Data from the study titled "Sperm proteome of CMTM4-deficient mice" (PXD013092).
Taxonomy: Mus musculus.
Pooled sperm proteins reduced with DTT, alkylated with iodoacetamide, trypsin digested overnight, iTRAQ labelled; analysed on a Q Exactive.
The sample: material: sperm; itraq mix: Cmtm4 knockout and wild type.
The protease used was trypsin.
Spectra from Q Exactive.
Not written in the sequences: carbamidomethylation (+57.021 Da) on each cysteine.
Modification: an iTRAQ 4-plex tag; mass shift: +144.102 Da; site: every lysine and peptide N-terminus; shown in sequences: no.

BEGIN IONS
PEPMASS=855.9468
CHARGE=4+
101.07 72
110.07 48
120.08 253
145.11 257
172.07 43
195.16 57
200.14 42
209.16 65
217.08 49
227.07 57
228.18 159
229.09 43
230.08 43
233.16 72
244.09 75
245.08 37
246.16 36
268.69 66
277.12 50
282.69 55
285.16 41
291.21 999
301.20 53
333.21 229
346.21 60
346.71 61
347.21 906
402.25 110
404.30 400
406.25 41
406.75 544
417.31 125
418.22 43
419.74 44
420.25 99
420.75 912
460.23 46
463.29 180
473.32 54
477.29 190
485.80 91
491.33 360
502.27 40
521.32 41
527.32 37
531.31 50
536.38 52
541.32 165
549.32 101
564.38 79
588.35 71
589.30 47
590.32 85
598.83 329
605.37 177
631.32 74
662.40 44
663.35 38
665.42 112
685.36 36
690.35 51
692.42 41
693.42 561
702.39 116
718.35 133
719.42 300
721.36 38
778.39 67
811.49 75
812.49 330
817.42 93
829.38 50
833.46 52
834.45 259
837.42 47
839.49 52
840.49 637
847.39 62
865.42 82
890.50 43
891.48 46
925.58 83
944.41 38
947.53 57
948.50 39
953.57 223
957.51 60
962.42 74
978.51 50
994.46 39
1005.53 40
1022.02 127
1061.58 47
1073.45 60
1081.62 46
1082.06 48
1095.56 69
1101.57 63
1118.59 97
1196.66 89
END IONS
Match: KFEFIQDESGGDKEFLGNLDNNSLK
Match probability: 0.99
Modifications: only the fixed ones | Theoretical neutral mass: 3419.7696 Da | Bond coverage: 21 of 24 | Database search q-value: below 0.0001 | Protein's organism: Mus musculus | Residues the ladder does not order: S9-D12
Fragment assignments:
101.07,Imm-Q
120.08,Imm-F
145.11,tag ion
172.07,int(GN)
209.16,b1^2+
217.08,int(ES)
227.07,int(DE-H2O)
229.09,int(NN)
230.08,int(DN)
244.09,int(QD)
245.08,int(DE)
277.12,int(FE)
282.69,b2^2+
285.16,int(LGN)
291.21,y1
347.21,b3^2+
402.25,int(KE)
404.30,y2
417.31,b1
420.75,b4^2+
473.32,y3-H2O
477.29,b5^2+
491.33,y3
502.27,int(GGDK)
531.31,int(KEF-H2O)
536.38,a2
541.32,b6^2+
549.32,int(KEF)
564.38,b2
588.35,y4-NH3
590.32,b7-NH3^2+
598.83,b7^2+
605.37,y4
662.40,int(KEFL)
663.35,b8^2+
665.42,a3
693.42,b3
702.39,y5-NH3
719.42,y5
812.49,a4
817.42,y6-NH3
834.45,y6
840.49,b4
890.50,y13^2+
925.58,a5
947.53,y7
948.50,b13-H2O^2+
953.57,b5
957.51,b13^2+
1022.02,b14^2+
1061.58,y8
1081.62,b6
1095.56,b15^2+
1101.57,y9-NH3
1118.59,y9
1196.66,b7